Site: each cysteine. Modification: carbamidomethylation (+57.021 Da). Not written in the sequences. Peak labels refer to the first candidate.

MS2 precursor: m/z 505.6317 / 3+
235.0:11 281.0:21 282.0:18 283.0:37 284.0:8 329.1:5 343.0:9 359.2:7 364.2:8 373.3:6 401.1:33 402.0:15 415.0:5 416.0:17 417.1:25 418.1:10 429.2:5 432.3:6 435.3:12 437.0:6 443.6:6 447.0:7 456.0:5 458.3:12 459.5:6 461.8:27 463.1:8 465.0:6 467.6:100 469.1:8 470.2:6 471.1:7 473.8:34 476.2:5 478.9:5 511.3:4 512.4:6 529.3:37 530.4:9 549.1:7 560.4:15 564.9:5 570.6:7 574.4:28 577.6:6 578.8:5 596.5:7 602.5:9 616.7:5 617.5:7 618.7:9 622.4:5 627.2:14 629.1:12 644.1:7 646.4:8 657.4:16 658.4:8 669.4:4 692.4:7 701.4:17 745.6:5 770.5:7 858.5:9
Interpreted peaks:
467.6	y11+++ or b11+++
529.3	y4
401.1	y3
657.4	y5
627.2	y10++
435.3	y7++
235.0	a2
858.5	b7
530.4	y4 isotope
658.4	y5 isotope
646.4	b5
770.5	y6
373.3	b6++
577.6	y9++
745.6	b6
622.4	b10++
511.3	y4-H2O
First choice: DFVRKVIKQERP (confidence 99%)
PTMs: none; Chemical formula: C68H115N21O18; Error: +0.2 ppm; Matched intensity: 36%; Backbone bonds with an ion: 8 of 11; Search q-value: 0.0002; From protein: Multifunctional protein ura1 (ura1, Q09794); Organism: Schizosaccharomyces pombe; Precursor neutral mass: 1513.873 Da; Stretches of unproven order: D1-F2, R4-K5, R11-P12

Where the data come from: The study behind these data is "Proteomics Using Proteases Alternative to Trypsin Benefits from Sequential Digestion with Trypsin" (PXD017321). The specimen is from Schizosaccharomyces pombe OY26. Experimental condition: strain: oy26; material: whole cell lysate; extract: in-gel digest with AspN. Proteins were cut into peptides with Asp-N. Instrument: LTQ Orbitrap Elite (fragmentation by CID). Fragment tolerance: 0.5 m/z.